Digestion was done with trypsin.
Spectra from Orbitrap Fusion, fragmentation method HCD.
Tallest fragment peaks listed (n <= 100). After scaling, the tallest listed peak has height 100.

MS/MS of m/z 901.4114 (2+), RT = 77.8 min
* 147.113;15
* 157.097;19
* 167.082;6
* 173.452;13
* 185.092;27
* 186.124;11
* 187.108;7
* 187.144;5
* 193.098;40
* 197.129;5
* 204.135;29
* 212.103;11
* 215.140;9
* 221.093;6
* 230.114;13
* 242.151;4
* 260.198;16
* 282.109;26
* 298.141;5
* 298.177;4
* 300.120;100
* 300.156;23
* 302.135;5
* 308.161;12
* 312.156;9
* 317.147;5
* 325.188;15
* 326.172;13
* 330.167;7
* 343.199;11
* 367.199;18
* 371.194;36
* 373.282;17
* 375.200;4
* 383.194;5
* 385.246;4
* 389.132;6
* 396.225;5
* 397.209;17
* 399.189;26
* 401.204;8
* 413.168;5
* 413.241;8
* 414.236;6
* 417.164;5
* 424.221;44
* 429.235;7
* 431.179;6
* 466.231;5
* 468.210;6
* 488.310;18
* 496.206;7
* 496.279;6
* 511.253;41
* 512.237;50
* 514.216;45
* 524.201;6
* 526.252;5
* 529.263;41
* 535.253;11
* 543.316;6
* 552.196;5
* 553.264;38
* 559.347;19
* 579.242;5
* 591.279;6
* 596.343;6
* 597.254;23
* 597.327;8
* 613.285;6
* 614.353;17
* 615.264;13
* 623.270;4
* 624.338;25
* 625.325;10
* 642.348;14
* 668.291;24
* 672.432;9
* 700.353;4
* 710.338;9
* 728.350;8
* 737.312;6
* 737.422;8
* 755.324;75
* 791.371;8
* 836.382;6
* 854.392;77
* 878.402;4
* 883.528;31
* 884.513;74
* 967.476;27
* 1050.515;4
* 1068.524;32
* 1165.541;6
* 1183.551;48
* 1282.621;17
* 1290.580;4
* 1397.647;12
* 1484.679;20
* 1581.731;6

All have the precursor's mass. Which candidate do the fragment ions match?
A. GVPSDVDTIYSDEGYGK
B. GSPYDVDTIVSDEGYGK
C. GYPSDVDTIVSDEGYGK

The answer is C, GYPSDVDTIVSDEGYGK.

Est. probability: 0.99
Assignments: y1 147.113; y2-H2O 186.124; y2-NH3 187.108; a2 193.098; y2 204.135; b2 221.093; internal PSD-H2O 282.109; internal PSD 300.120; internal SDV 302.135; internal DTI-H2O 312.156; internal DTI 330.167; y3 367.199; internal SDEG 389.132; internal PSDV 399.189; internal SDVD 417.164; y4 424.221; internal VDTI 429.235; internal DVDT 431.179; internal PSDVD 514.216; y10-NH3^2 526.252; y5-H2O 535.253; y5 553.264; internal PSDVDT 615.264; y6 668.291; y7-H2O 737.312; y7 755.324; y15^2 791.371; y8-H2O 836.382; y8 854.392; y9 967.476; y10-H2O 1050.515; y10 1068.524; y11-H2O 1165.541; y11 1183.551; y12 1282.621; y13 1397.647; y14 1484.679; y15 1581.731